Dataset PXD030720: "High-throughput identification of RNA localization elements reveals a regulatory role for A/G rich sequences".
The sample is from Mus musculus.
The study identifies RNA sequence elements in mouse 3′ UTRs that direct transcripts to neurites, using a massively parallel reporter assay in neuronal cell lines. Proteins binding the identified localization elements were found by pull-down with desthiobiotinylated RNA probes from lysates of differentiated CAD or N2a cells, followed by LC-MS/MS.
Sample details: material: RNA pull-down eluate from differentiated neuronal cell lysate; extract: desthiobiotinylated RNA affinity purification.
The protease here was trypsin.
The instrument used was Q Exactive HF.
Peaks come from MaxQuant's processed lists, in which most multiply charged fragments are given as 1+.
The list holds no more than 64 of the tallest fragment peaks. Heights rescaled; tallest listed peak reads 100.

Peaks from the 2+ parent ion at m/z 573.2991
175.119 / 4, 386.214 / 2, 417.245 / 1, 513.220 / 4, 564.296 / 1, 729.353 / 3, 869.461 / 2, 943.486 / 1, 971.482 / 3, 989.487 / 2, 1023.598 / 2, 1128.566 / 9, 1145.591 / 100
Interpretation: RLSNEELER [very likely, 90%]
Calculated mass: 1144.5836 Da
Matched intensity: 86%
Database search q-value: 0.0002
Protein match: Isoleucine--tRNA ligase, cytoplasmic (Iars1, Q8BU30)
Observed mass: 1144.584 Da
Stretches of unproven order: L2-E6, L7-E8
Identified fragments: 175.119 is y1, 417.245 is y3, 989.487 is y8, 729.353 is b6, 971.482 is b8, 943.486 is a8, 564.296 is parent-H2O^2+, 1145.591 is parent